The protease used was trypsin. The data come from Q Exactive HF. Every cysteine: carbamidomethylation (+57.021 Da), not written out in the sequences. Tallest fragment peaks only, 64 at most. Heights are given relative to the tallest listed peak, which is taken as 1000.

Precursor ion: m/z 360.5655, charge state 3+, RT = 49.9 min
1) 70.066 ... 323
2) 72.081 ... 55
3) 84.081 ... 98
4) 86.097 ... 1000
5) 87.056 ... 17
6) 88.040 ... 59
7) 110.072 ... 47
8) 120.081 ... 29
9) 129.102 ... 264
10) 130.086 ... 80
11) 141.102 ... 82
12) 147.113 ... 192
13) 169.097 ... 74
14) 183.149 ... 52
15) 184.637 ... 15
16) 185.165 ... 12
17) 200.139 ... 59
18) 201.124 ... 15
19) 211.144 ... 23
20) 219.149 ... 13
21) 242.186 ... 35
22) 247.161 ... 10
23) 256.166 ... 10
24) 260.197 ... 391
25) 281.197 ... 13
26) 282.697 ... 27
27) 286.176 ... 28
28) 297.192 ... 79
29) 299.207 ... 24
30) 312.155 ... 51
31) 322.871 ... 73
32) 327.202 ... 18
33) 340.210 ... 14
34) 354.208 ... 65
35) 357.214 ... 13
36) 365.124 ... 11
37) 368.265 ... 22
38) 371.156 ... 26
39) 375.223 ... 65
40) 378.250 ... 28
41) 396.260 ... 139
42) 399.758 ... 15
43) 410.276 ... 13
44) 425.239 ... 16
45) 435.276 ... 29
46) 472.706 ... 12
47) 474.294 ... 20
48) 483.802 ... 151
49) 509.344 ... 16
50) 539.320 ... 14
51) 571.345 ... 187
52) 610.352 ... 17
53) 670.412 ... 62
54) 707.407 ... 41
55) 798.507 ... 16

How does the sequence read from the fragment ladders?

Precursor at m/z 360.5655 and 3+, hence neutral mass 1078.675 Da.

With water plus a proton (19.018) as the starting point, the y ladder from the C-terminus reads:
y1 147.113: +128.095 = K
y2 260.197: +113.084 = L/I
y3 375.223: +115.026 = D
y4 474.294: +99.071 = V
y5 571.345: +97.051 = P
y6 670.412: +99.067 = V
y7 798.507: +128.095 = K
Last y -> MH+ (whole peptide): 281.17 = a gap, not read here

b ions in order from the N-terminus, measured from a proton (1.007):
b2 211.144: +210.137 = a gap that may be L/I + P (this step gives no order)
b4 410.276: +199.132 = a gap that may be A + K (this step gives no order)
b5 509.344: +99.068 = V

The complement of y 798.507 lies 71.04 from b 211.144: A

These singly charged ions give only part of the sequence: {210.137}AKVPVDLK. Leu and Ile weigh the same, so both are written L.

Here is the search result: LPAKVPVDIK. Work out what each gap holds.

210.137 Da is LP, whose residues add up to 210.137.
The whole peptide comes to 1078.675 Da, against 1078.675 measured.

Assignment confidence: 0.99
Marked peaks: 86.10 -> Imm-L/I | 260.20 -> y2 | 70.07 -> Imm-P | 129.10 -> y1-H2O | 147.11 -> y1 | 571.35 -> y5 | 483.80 -> y9++ | 396.26 -> internal-PAKV | 84.08 -> Imm-K-NH3 | 141.10 -> internal-PA-CO | 130.09 -> y1-NH3 | 297.19 -> internal-PAK | 169.10 -> internal-PA | 322.87 -> y9+++ | 375.22 -> y3 | 670.41 -> y6 | 200.14 -> internal-AK | 88.04 -> Imm-D | 72.08 -> Imm-V | 183.15 -> a2 | 312.16 -> internal-PVD | 242.19 -> y2-H2O | 435.28 -> y8++ | 286.18 -> y5++ | 299.21 -> internal-AKV | 211.14 -> b2 | 474.29 -> y4 | 425.24 -> internal-PVDI | 798.51 -> y7 | 509.34 -> b5 | 399.76 -> y7++ | 410.28 -> b4 | 357.21 -> y3-H2O